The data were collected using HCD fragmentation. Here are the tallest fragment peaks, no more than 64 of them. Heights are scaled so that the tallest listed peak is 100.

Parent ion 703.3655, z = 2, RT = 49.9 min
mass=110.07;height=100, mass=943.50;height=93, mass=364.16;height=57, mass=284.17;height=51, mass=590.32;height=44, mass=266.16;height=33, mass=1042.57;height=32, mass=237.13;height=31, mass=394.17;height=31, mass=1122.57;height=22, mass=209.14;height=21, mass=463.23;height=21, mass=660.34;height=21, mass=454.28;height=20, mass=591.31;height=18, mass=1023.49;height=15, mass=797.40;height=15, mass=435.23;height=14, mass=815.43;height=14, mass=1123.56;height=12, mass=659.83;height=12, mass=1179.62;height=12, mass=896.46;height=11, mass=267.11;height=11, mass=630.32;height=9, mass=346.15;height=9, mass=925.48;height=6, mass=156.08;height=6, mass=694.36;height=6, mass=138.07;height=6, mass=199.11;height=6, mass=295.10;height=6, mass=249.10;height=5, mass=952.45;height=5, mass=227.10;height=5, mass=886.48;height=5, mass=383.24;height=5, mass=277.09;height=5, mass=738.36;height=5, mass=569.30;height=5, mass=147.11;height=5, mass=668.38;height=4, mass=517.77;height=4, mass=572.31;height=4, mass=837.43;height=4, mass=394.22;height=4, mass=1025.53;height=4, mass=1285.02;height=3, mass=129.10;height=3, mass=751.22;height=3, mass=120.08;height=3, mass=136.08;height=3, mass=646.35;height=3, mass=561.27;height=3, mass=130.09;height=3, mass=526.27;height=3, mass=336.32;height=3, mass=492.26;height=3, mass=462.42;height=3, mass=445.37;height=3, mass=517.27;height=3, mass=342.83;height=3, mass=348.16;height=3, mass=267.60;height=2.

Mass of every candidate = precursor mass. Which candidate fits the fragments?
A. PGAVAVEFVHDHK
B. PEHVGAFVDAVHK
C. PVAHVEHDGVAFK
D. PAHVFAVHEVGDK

The answer is B. Ion matches (b and y): 4 for A, 20 for B, 2 for C and 2 for D.

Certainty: 99%
Identified fragments: y1 = 147.11; y2 = 284.17; y3 = 383.24; y4 = 454.28; y5 = 569.30; y6 = 668.38; y8 = 886.48; y9 = 943.50; y10 = 1042.57; y11 = 1179.62; y11^2+ = 590.32; b2 = 227.10; b3 = 364.16; b4 = 463.23; b7 = 738.36; b8 = 837.43; b9 = 952.45; b10 = 1023.49; b11 = 1122.57; b12^2+ = 630.32; y1-18 = 129.10; y1-17 = 130.09; y2-18 = 266.16; y8-17^2+ = 435.23; y9-18 = 925.48; b3-18 = 346.15; a2 = 199.11; precursor-18^2+ = 694.36; int(HV-28) = 209.14; int(HV) = 237.13; int(EH-18) = 249.10; int(EH) = 267.11; imm H = 110.07; imm F = 120.08